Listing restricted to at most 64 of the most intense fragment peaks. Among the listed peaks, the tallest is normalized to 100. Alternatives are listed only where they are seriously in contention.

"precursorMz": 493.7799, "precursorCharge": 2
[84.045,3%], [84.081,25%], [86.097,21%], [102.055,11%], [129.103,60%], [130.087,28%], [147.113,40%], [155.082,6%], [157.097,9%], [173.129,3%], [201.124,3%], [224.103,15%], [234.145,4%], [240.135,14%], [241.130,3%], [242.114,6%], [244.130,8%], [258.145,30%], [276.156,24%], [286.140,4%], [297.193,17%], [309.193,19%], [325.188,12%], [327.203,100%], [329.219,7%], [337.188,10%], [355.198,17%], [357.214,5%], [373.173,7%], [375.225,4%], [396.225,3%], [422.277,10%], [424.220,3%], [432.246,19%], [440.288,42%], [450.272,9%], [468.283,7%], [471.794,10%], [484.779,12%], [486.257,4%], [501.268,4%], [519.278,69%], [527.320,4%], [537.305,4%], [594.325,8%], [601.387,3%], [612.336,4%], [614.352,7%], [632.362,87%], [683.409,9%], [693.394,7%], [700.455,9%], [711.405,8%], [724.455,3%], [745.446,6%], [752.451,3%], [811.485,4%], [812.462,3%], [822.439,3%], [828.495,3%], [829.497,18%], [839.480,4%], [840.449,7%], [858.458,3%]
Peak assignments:
m/z 147.113: y1
m/z 432.246: y4
m/z 519.278: y5
m/z 632.362: y6
m/z 355.198: b3
m/z 468.283: b4
m/z 840.449: b8
m/z 129.103: y1-H2O
m/z 130.087: y1-NH3
m/z 501.268: y5-H2O
m/z 614.352: y6-H2O
m/z 337.188: b3-H2O
m/z 450.272: b4-H2O
m/z 537.305: b5-H2O
m/z 822.439: b8-H2O
m/z 327.203: a3
m/z 440.288: a4
m/z 812.462: a8
m/z 484.779: precursor-H2O 2+
m/z 173.129: int. LS-CO
m/z 201.124: int. LS
m/z 240.135: int. KE-H2O
m/z 258.145: int. KE
m/z 286.140: int. N(deam)GI
m/z 373.173: int. LSN(deam)G
m/z 84.045: immonium E-H2O
m/z 84.081: immonium K-NH3
m/z 86.097: immonium L/I
m/z 102.055: immonium E
Suggested sequence: PKELSN(deam)GIK
Match confidence: 0.98
Molecular formula: C43H75N11O15
Calculated monoisotopic mass: 985.5444 Da
Mass error: +0.8 ppm
Share of listed intensity explained: 71%
Precursor neutral mass: 985.545 Da

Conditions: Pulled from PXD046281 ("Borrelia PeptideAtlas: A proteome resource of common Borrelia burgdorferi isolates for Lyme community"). Organism(s): Borreliella burgdorferi. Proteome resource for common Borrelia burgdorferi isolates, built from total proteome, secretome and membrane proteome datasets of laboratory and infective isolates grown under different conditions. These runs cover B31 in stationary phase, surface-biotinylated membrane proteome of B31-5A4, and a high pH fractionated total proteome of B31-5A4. Conditions of this sample: run type: fraction series; strain: B31-5A4; extract: total proteome, high pH reversed-phase fractionation; fraction: fraction 1.